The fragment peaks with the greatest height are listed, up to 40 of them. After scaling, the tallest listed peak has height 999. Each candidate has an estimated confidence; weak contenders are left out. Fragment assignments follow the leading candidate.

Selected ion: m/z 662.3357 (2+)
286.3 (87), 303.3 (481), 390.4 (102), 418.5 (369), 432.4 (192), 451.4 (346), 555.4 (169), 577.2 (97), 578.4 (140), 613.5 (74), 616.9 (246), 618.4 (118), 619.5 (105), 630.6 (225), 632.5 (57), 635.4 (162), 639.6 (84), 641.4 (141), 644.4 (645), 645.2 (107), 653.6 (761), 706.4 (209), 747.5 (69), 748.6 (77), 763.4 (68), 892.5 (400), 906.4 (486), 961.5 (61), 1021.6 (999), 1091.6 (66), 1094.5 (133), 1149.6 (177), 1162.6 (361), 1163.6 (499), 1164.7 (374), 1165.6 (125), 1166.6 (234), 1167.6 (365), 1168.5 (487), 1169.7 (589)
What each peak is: 286.3 y2-17 | 303.3 y2 | 390.4 a1 | 418.5 b1 | 432.4 y3 | 578.4 b2 | 618.4 y5 | 653.6 precursor-18^2 | 706.4 b3 | 763.4 b4 | 892.5 b5 | 906.4 y7 | 1021.6 b6 | 1149.6 b7
Top hit: [+304.2071]-IC[+57.0215]QGEEQR
Estimated confidence: secure
Modifications: a TMTpro tag on the N-terminus and carbamidomethylation on C2
Calculated monoisotopic mass: 1322.6573 Da
Cleavages seen: 7 of 7
Measured neutral mass: 1322.657 Da
Order taken from the database: none

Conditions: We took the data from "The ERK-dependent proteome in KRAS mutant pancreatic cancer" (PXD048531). The sample was obtained from Homo sapiens. Recorded for this sample: material: cultured cells; health: pancreatic ductal adenocarcinoma (KRAS mutant); extract: total peptides (global proteome); multiplexed conditions: SCH772984 1 uM vs vehicle (DMSO), 1 h and 24 h; fraction: 8. The protein sample was treated with trypsin for digestion. Note that the data were acquired on Orbitrap Fusion Lumos with CID fragmentation. Expect fragment mass errors of up to 0.5 m/z.